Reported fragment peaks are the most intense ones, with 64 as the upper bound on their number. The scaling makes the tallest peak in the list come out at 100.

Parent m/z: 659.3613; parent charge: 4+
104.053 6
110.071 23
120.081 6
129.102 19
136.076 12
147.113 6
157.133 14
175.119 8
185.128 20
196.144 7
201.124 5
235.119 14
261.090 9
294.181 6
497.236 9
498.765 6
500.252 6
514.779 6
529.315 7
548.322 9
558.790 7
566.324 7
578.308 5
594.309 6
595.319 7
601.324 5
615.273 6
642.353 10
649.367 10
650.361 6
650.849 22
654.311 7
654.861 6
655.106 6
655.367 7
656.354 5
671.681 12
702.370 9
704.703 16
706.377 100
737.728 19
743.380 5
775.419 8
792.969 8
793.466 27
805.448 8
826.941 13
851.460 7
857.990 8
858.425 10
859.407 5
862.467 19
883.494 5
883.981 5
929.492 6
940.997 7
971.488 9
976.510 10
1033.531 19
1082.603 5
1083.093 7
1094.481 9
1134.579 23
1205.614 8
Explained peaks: y1 +R (175.119) | y4 +YLP (548.322) | y5 +T (649.367) | y14 2+ (826.941) | y16 2+ +DL (940.997) | b2 +HP (235.119) | b6 (655.367) | b5-H2O (566.324) | b8-H2O (851.460) | prec-H2O 4+ (654.861) | prec-NH3 4+ (655.106) | immonium H (110.071) | immonium F (120.081) | immonium Y (136.076)
Leading candidate: HPHVLAVDLGKEREFSGITYLPR
Confidence in the match: very likely, 90%
Modifications: none | Chemical formula: C120H188N34O33 | Calculated mass: 2633.4078 Da | Explained intensity: 19% | Cleavages seen: 7 of 22 | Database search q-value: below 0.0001 | Observed mass: 2633.416 Da
Probably co-isolated: IATGNGVPSDIFK (2+), giving y1 (147.113) | b2 (185.128) | y2 (294.181) | y6 (706.377) | y7 (805.448) | y8 (862.467) | y9 (976.510) | y10 (1033.531) | y11 (1134.579) | y12 (1205.614)

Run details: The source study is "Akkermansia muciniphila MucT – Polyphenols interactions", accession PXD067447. organism=Akkermansia muciniphila ATCC BAA-835. Sample conditions: strain: MucT (ATCC BAA-835); material: cells; medium: basal medium; treatment: vehicle control; time: 21 h. enzyme=trypsin. Instrument: Orbitrap Exploris 480; fragmentation: HCD.